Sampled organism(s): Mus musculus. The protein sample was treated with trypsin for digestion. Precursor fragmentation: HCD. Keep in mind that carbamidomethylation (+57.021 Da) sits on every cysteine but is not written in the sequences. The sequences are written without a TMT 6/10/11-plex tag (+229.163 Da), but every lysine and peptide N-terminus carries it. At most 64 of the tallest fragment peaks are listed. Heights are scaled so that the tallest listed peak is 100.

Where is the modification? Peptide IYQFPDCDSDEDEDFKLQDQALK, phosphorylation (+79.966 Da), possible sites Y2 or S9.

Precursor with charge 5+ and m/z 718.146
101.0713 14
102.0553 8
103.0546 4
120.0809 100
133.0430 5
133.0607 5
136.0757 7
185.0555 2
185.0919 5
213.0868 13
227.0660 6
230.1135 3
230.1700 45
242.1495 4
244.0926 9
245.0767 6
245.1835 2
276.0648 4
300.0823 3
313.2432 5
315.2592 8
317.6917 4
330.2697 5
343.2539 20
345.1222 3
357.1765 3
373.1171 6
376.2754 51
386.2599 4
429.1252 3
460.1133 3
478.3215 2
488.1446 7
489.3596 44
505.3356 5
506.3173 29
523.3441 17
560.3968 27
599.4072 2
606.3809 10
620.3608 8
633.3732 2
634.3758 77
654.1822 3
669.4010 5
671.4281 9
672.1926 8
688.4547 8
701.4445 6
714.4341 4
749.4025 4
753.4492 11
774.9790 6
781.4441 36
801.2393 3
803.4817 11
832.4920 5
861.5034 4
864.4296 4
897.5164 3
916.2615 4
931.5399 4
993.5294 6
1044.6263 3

The fragment evidence, b2 at 506.3173, b3 at 634.3758 and b4 at 781.4441, agrees with S9 but not with Y2. The modification is assigned to S9: IYQFPDCDS(+79.97)DEDEDFKLQDQALK.

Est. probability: 0.99
Labelled peaks:
| m/z | ion |
|---|---|
| 101.07 | Imm-Q |
| 102.06 | Imm-E |
| 120.08 | Imm-F |
| 133.04 | Imm-C(cam) |
| 136.08 | Imm-Y |
| 185.09 | PD-CO internal |
| 213.09 | PD internal |
| 227.07 | DE-H2O internal |
| 230.17 | whole tag |
| 242.15 | LQ internal |
| 244.09 | QD internal |
| 245.08 | DE internal |
| 245.18 | y2^2 |
| 276.06 | DC internal |
| 315.26 | a1 |
| 343.25 | b1 |
| 357.18 | LQD internal |
| 373.12 | PDC internal |
| 376.28 | y1 |
| 478.32 | a2 |
| 488.14 | PDCD internal |
| 489.36 | y2 |
| 505.34 | FK internal |
| 506.32 | b2 |
| 560.40 | y3 |
| 599.41 | KLQ internal |
| 606.38 | a3 |
| 620.36 | DFK internal |
| 634.38 | b3 |
| 671.43 | y4-NH3 |
| 688.45 | y4 |
| 701.44 | y8^2 |
| 714.43 | KLQD internal |
| 749.40 | EDFK internal |
| 753.45 | a4 |
| 774.98 | y9^2 |
| 781.44 | b4 |
| 803.48 | y5 |
| 832.49 | y10^2 |
| 931.54 | y6 |
| 993.53 | b6 |
| 1044.63 | y7 |